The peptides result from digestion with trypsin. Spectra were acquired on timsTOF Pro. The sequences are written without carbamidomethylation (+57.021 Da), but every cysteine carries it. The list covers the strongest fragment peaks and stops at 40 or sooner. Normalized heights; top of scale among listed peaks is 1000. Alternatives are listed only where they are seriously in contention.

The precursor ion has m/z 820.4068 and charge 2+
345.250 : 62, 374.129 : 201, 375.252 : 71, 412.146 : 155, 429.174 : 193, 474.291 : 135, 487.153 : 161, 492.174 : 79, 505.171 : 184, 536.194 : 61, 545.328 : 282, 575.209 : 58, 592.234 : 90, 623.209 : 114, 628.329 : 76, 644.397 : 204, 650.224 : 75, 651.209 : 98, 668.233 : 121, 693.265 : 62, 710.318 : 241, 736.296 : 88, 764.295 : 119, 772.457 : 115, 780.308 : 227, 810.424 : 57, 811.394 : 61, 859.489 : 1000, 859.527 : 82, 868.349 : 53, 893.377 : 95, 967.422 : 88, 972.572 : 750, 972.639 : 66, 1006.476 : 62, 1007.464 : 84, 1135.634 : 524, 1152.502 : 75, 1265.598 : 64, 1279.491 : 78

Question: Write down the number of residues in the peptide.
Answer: Its length is 15 residues.

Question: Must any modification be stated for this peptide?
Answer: No, nothing to report.

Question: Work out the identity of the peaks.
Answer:
| m/z | ion |
|---|---|
| 345.250 | y3 |
| 474.291 | y4 |
| 545.328 | y5 |
| 644.397 | y6 |
| 772.457 | y7 |
| 859.489 | y8 |
| 972.572 | y9 |
| 1135.634 | y10 |
| 374.129 | b4 |
| 505.171 | b5 |
| 668.233 | b6 |
| 868.349 | b8 |
| 650.224 | b6-18 |
| 651.209 | b6-17 |
| 764.295 | b7-17 |
| 811.394 | parent-18^2 |

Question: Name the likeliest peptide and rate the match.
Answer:
1. GSNDMYLSQVAEVVK, 99%